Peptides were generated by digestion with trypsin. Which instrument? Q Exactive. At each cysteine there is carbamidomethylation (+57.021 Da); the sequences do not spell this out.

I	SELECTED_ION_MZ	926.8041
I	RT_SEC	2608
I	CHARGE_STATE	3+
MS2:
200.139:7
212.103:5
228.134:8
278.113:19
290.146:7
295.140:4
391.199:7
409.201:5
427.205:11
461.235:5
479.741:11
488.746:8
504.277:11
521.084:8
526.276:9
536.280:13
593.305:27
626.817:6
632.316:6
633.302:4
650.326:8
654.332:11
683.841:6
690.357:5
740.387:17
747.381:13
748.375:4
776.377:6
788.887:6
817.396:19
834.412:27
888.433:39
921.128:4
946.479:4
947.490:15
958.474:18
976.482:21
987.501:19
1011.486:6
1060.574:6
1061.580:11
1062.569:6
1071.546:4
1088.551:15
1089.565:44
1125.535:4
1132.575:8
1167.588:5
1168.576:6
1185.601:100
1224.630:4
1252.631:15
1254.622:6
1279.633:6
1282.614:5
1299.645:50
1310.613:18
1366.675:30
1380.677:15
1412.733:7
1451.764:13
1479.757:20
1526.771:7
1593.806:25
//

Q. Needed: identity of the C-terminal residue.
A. It is arginine (R).

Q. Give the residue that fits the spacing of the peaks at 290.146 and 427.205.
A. The distance between the peaks is 137.059, which fits the residue mass of histidine (H), 137.059.

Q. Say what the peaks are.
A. 290.146 y(2) +DR | 427.205 y(3) +H | 526.276 y(4) +V | 654.332 y(5) +Q | 817.396 y(6) +Y | 409.201 y(6)²⁺ | 888.433 y(7) +A | 987.501 y(8) +V | 1088.551 y(9) +T | 1185.601 y(10) +P | 593.305 y(10)²⁺ | 1299.645 y(11) +N | 650.326 y(11)²⁺ | 1412.733 y(12) +I | 1526.771 y(13) +N | 632.316 b(5) | 976.482 b(9) | 488.746 b(9)²⁺ | 1089.565 b(10) +I | 1252.631 b(11) +Y | 626.817 b(11)²⁺ | 1366.675 b(12) +N | 683.841 b(12)²⁺ | 1479.757 b(13) +I | 740.387 b(13)²⁺ | 1593.806 b(14) +N | 1167.588 y(10)-H2O | 1168.576 y(10)-NH3 | 1282.614 y(11)-NH3 | 958.474 b(9)-H2O | 479.741 b(9)-H2O²⁺ | 536.280 b(10)-H2O²⁺ | 788.887 b(14)-NH3²⁺ | 1061.580 a(10) | 1224.630 a(11) | 1451.764 a(13) | 921.128 precursor-NH3³⁺ | 200.139 internal NI-CO | 212.103 internal NP | 228.134 internal NI | 278.113 internal YN | 391.199 internal IYN

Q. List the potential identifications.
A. FRAQESGLSIYNINPTVAYQVHDR
Estimated confidence: 99%
Runners-up: nothing close